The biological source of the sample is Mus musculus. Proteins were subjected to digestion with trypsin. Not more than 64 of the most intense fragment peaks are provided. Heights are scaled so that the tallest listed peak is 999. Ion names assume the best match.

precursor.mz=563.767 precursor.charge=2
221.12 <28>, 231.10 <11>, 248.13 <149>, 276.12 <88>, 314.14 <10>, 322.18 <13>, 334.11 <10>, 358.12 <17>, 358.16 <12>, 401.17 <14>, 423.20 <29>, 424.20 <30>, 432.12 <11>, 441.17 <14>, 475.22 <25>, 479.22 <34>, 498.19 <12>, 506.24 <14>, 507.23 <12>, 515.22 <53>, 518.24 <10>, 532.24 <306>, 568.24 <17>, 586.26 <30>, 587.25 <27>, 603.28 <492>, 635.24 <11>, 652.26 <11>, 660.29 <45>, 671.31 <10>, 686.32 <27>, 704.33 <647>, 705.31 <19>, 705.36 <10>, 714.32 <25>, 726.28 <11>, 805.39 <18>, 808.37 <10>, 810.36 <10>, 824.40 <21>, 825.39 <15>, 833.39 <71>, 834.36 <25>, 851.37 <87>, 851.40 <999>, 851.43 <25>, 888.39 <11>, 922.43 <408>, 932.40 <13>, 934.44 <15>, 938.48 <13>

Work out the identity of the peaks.
475.22 y4
532.24 y5 +G
603.28 y6 +A
704.33 y7 +T
851.40 y8 +F
922.43 y9 +A
423.20 b3 +(cam)-FAF
401.17 y3-NH3
515.22 y5-NH3
586.26 y6-NH3
686.32 y7-H2O
833.39 y8-H2O
834.36 y8-NH3
506.24 b4-H2O

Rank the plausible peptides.
(cam)-FAFTAGGQDR
Confidence: 0.90

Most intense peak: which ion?
mz=851.40; ion=y8; description=the last 8 residues (FTAGGQDR), charge 1+